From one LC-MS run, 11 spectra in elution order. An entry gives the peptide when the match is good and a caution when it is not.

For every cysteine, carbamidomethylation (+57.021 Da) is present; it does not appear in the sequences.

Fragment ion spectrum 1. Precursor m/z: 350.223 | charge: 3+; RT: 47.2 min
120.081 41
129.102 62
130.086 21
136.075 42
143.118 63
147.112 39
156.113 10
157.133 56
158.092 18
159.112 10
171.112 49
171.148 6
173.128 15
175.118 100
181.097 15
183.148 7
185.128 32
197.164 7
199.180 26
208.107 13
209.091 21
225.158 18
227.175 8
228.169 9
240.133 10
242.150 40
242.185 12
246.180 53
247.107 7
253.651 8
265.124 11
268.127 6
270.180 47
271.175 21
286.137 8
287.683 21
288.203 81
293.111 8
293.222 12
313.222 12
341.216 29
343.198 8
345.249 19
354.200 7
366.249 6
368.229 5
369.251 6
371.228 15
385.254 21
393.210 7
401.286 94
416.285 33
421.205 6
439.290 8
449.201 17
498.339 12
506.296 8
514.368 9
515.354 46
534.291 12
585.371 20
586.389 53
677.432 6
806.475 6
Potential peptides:
1. LKEYLLIR with an M+1 precursor (very high, 99%)
Peak identities: [(136.08, "imm(Y)"), (158.09, "y1-NH3"), (175.12, "y1"), (225.16, "b2-NH3"), (242.19, "b2"), (271.18, "y2-NH3"), (288.20, "y2"), (354.20, "b3-NH3"), (371.23, "b3"), (401.29, "y3"), (421.21, "KEY internal"), (506.30, "a4"), (514.37, "y4"), (534.29, "b4"), (677.43, "y5"), (806.48, "y6")]

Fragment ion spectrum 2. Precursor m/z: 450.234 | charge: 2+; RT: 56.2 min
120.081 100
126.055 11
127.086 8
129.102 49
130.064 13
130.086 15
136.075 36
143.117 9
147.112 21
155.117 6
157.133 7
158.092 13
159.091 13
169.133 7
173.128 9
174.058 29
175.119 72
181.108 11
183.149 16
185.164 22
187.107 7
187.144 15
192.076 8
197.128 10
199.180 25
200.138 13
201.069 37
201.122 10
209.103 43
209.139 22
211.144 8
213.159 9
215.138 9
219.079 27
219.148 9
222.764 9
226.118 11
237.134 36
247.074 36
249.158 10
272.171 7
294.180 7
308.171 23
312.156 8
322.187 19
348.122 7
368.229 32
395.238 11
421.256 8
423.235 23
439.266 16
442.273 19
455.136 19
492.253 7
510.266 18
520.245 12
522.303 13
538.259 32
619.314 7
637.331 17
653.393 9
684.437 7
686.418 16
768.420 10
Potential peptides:
1. MDTLAHVL (moderate, 70%)
Peak identities: [(213.16, "y2-H2O"), (219.08, "a2"), (247.07, "b2"), (348.12, "b3"), (368.23, "y3"), (421.26, "y4-H2O"), (439.27, "y4"), (653.39, "y6"), (768.42, "y7")]

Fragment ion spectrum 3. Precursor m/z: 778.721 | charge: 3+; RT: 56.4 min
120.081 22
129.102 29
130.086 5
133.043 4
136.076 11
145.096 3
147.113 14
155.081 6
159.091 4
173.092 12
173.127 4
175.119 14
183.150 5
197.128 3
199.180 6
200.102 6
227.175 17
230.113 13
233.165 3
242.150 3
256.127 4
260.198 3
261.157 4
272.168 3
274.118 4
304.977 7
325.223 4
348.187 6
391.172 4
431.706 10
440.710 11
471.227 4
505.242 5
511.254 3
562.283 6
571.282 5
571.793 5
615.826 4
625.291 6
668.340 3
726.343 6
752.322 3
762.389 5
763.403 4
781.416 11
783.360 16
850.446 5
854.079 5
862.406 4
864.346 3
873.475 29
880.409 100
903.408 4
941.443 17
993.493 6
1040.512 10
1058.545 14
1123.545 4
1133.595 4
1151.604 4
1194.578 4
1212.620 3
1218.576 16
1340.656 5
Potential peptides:
1. TQLSHTLCVTAQLPGTGGYSGGK with an M+1 precursor (very high, 99%)
Peak identities: [(129.10, "y1-H2O"), (130.09, "y1-NH3"), (133.04, "imm(C(cam))"), (136.08, "imm(Y)"), (145.10, "TA-CO internal"), (147.11, "y1"), (155.08, "PG internal"), (173.09, "TA internal"), (200.10, "AQ internal"), (230.11, "b2"), (242.15, "QL internal"), (256.13, "y5 2+"), (261.16, "y3"), (348.19, "y4"), (431.71, "y10-H2O 2+"), (440.71, "y10 2+"), (471.23, "b8 2+"), (511.25, "y5"), (562.28, "b10-H2O 2+"), (571.28, "b10 2+"), (625.29, "y7"), (668.34, "b6"), (726.34, "y8"), (763.40, "b7-H2O"), (781.42, "b7"), (783.36, "y9"), (862.41, "y10-H2O"), (880.41, "y10"), (941.44, "b8"), (993.49, "y11"), (1040.51, "b9"), (1123.55, "b10-H2O"), (1194.58, "b11-H2O"), (1212.62, "b11"), (1340.66, "b12")]

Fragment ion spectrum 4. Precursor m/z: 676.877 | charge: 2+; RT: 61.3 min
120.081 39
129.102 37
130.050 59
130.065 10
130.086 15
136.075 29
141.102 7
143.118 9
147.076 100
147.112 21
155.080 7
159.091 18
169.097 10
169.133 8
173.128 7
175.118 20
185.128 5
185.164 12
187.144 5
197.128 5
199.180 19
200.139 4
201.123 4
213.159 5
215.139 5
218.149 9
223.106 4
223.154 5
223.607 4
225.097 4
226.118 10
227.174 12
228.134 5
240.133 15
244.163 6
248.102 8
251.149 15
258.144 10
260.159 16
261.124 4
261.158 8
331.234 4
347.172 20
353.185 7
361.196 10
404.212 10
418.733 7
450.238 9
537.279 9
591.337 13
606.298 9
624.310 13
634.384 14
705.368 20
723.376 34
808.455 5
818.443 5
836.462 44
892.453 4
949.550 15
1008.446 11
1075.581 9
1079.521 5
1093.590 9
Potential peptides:
1. HLQASSVLISGLQ (very high, 99%)
Peak identities: [(130.05, "y1-NH3"), (147.08, "y1"), (173.13, "IS-CO internal"), (185.16, "VL-CO internal"), (199.18, "LI-CO internal"), (201.12, "IS internal"), (213.16, "VL internal"), (223.15, "a2"), (227.17, "LI internal"), (240.13, "ISG-H2O internal"), (251.15, "b2"), (258.14, "ISG internal"), (260.16, "y2"), (353.19, "b7-H2O 2+"), (361.20, "b3-H2O"), (404.21, "y4"), (418.73, "b8 2+"), (450.24, "b4"), (537.28, "b5"), (606.30, "b6-H2O"), (624.31, "b6"), (705.37, "b7-H2O"), (723.38, "b7"), (818.44, "b8-H2O"), (836.46, "b8"), (949.55, "b9"), (1075.58, "b11-H2O"), (1093.59, "b11")]

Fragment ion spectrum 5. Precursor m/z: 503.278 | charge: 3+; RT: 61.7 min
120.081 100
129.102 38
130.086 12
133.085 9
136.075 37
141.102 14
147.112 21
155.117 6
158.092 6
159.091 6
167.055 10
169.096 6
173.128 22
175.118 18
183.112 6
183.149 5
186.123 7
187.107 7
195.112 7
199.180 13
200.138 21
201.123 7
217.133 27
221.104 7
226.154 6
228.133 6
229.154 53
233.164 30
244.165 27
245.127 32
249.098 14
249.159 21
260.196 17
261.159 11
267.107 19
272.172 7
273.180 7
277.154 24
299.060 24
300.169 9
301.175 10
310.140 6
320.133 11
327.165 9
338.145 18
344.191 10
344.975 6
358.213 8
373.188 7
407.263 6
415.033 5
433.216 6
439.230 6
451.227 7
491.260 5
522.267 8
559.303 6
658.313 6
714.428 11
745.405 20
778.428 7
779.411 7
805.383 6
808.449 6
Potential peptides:
1. EHALASLGKPFQPL (high, 85%)
Peak identities: [(120.08, "imm(F)"), (229.15, "y2"), (249.10, "b2-H2O"), (267.11, "b2"), (320.13, "b3-H2O"), (338.15, "b3"), (373.19, "PFQ internal"), (433.22, "b4-H2O"), (451.23, "b4"), (522.27, "b5"), (779.41, "b8")]

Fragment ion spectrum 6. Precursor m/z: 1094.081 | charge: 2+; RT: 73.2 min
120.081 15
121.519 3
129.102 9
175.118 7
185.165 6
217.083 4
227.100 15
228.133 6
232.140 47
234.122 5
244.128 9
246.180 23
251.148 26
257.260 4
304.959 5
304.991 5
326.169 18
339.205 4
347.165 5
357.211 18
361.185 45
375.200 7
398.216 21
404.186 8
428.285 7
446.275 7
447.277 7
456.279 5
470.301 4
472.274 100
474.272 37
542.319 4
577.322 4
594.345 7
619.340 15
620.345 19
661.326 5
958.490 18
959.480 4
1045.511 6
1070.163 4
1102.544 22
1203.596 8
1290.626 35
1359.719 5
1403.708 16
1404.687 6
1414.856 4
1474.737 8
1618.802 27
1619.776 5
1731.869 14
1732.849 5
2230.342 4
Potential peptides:
1. LVSGVLGSALSTGSPSLSAVGN(+0.98)GR (very high, 99%)
Peak identities: [(175.12, "y1"), (185.17, "a2"), (228.13, "AVG internal"), (232.14, "y2"), (244.13, "VSG internal"), (339.21, "b4-H2O"), (347.17, "y3"), (357.21, "b4"), (404.19, "y4"), (428.29, "a5"), (456.28, "b5"), (661.33, "y7"), (958.49, "y10"), (1045.51, "y11"), (1102.54, "y12"), (1203.60, "y13"), (1290.63, "y14"), (1403.71, "y15"), (1474.74, "y16"), (1618.80, "y18"), (1731.87, "y19")]

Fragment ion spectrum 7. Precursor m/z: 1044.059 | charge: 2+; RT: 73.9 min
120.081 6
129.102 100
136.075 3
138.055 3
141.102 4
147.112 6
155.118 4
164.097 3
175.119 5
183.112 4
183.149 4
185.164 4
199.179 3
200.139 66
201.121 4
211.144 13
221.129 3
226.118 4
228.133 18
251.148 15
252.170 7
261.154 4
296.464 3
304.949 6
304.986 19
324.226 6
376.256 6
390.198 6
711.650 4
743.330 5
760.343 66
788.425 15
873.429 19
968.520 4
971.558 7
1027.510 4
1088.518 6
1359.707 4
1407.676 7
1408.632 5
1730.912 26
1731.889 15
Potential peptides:
1. NIKPLLTAFSQLPGSENEK with an M+1 precursor (high, 90%)
Peak identities: [(120.08, "imm(F)"), (129.10, "y1-H2O"), (147.11, "y1"), (183.15, "PL-CO internal"), (200.14, "a2"), (211.14, "PL internal"), (228.13, "b2"), (324.23, "PLL internal"), (390.20, "y3"), (743.33, "y7-NH3"), (760.34, "y7"), (873.43, "y8"), (1088.52, "y10"), (1407.68, "y13"), (1730.91, "y16")]

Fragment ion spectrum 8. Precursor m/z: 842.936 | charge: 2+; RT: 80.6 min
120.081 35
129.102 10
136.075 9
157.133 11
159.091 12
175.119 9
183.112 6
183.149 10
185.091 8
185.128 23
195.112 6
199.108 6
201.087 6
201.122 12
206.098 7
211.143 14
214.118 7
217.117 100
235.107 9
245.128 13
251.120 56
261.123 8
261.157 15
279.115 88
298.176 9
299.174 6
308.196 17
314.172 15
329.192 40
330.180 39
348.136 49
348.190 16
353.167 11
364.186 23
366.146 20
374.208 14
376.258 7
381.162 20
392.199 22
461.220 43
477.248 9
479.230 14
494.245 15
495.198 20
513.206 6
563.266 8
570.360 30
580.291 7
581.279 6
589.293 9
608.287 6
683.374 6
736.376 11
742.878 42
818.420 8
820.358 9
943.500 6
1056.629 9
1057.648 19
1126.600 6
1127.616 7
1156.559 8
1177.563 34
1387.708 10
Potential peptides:
1. ISPPLPFLSMTGN(+0.98)GPR (moderate, 70%)
Peak identities: [(120.08, "imm(F)"), (175.12, "y1"), (183.11, "b2-H2O"), (201.12, "b2"), (298.18, "b3"), (329.19, "y3"), (742.88, "y14 2+"), (820.36, "y8"), (1177.56, "y11"), (1387.71, "y13")]

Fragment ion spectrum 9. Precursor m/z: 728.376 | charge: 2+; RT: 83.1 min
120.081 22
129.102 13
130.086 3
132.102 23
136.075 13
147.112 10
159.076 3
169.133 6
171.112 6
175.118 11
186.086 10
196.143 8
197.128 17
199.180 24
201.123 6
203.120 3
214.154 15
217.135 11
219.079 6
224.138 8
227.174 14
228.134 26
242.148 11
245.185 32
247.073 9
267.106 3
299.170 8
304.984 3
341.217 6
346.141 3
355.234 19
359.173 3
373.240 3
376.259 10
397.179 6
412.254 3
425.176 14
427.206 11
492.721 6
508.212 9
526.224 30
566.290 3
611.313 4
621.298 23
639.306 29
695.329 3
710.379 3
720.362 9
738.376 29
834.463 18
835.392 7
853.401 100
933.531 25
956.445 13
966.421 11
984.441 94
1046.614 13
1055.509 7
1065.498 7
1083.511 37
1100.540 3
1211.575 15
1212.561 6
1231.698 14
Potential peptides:
1. SAEHTLVDMVQLL (very high, 99%)
Peak identities: [(132.10, "y1"), (159.08, "b2"), (214.15, "QL-CO internal"), (219.08, "DM-CO internal"), (227.17, "y2-H2O"), (228.13, "VQ internal"), (242.15, "QL internal"), (245.19, "y2"), (247.07, "DM internal"), (267.11, "EH internal"), (341.22, "VQL internal"), (346.14, "VDM internal"), (355.23, "y3-H2O"), (359.17, "MVQ internal"), (373.24, "y3"), (397.18, "a4"), (425.18, "b4"), (427.21, "b8 2+"), (492.72, "b9 2+"), (508.21, "b5-H2O"), (526.22, "b5"), (611.31, "a6"), (621.30, "b6-H2O"), (639.31, "b6"), (710.38, "a7"), (720.36, "b7-H2O"), (738.38, "b7"), (835.39, "b8-H2O"), (853.40, "b8"), (956.45, "a9"), (984.44, "b9"), (1055.51, "a10"), (1065.50, "b10-H2O"), (1083.51, "b10"), (1211.58, "b11")]

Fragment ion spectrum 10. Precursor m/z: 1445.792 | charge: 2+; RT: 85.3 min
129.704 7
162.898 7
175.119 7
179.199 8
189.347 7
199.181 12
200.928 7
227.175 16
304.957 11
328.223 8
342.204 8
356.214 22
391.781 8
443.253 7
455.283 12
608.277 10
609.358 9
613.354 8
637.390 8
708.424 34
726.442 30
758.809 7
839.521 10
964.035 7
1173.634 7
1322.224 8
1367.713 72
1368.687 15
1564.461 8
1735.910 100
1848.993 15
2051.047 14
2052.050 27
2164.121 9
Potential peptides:
1. LLEVVTAISDIPTGIPVHLELASMTNR with an M+1 precursor (high, 90%)
Peak identities: [(175.12, "y1"), (199.18, "a2"), (227.18, "b2"), (328.22, "a3"), (342.20, "LEV internal"), (356.21, "b3"), (455.28, "b4"), (608.28, "y5"), (637.39, "b6-H2O"), (708.42, "b7-H2O"), (726.44, "b7"), (839.52, "b8"), (1367.71, "y12"), (1735.91, "y16"), (1848.99, "y17"), (2051.05, "y19"), (2052.05, "y19 isotope"), (2164.12, "y20")]

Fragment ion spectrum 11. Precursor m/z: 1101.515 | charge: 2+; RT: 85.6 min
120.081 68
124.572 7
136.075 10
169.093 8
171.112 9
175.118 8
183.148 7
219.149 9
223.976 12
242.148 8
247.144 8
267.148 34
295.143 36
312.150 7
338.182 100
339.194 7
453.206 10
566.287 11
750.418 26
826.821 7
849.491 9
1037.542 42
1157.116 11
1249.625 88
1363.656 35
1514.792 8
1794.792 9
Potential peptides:
1. FFIGENMNPDGMVALLDYR (very high, 99%)
Peak identities: [(120.08, "imm(F)"), (136.08, "imm(Y)"), (171.11, "IG internal"), (175.12, "y1"), (267.15, "a2"), (295.14, "b2"), (338.18, "y2"), (453.21, "y3"), (566.29, "y4"), (750.42, "y6"), (849.49, "y7"), (1037.54, "y9"), (1249.63, "y11"), (1363.66, "y12"), (1794.79, "y16")]

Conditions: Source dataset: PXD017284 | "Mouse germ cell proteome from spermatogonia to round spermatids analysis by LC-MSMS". The sample was taken from Mus musculus. The sample: material: male germ cells; fraction: fraction 5. Peptides were produced with trypsin as the protease. Note that the data were acquired on Q Exactive HF with HCD fragmentation.